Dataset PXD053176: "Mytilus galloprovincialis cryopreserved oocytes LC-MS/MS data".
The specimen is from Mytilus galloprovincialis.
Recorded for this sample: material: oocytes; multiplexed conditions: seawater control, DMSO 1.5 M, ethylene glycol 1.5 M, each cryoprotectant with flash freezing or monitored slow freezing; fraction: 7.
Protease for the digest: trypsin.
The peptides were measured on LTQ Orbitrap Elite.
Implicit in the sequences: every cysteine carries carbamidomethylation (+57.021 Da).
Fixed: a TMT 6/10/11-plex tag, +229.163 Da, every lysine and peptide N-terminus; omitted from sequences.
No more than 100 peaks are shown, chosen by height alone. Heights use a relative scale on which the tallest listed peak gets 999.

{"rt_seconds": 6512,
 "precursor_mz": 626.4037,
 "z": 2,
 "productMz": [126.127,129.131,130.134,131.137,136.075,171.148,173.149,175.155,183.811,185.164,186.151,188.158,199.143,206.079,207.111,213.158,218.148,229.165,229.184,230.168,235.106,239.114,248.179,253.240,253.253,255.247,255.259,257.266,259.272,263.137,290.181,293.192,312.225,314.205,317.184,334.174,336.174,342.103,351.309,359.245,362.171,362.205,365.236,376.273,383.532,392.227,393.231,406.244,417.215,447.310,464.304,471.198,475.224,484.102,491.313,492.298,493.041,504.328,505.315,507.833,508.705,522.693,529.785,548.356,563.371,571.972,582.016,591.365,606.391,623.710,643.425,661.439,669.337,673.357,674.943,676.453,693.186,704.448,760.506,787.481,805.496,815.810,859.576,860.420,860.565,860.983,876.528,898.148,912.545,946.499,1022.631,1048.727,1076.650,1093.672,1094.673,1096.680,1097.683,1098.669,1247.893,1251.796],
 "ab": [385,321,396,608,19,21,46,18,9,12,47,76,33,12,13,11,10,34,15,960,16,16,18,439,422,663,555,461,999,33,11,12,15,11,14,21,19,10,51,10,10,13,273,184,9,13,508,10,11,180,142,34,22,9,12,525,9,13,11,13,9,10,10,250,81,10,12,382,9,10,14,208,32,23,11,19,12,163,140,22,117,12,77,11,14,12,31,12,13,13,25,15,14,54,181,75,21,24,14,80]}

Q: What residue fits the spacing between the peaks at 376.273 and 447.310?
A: For a gap of 71.037, the match is alanine (A), with residue mass 71.037.

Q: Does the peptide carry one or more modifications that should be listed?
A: None.

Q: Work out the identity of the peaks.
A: y1 376.273; y2 447.310; y3 548.356; y4 661.439; y5 760.506; y6 859.576; b1 393.231; b2 492.298; b3 591.365; b4 704.448; b5 805.496; b6 876.528; y1-NH3 359.245; y4-H2O 643.425; b5-H2O 787.481; a1 365.236; a2 464.304; a3 563.371; a4 676.453; prec 1251.796; int(VVL) 312.225; int(VLT) 314.205; immonium Y 136.075; intact tag 230.168; tag reporter 126.127; tag reporter 129.131; tag reporter 130.134; tag reporter 131.137

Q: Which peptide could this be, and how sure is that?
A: YVVLTAK (prob. 99%)

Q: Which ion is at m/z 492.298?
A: The ion observed at m/z 492.298 is b2. It represents the first 2 residues (YV), charge 1+.

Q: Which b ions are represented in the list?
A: b1, b2, b3, b4, b5 and b6.

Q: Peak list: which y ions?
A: y1, y2, y3, y4, y5 and y6.

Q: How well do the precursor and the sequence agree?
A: Against the calculated m/z of 626.4075, the error is -6.0 ppm.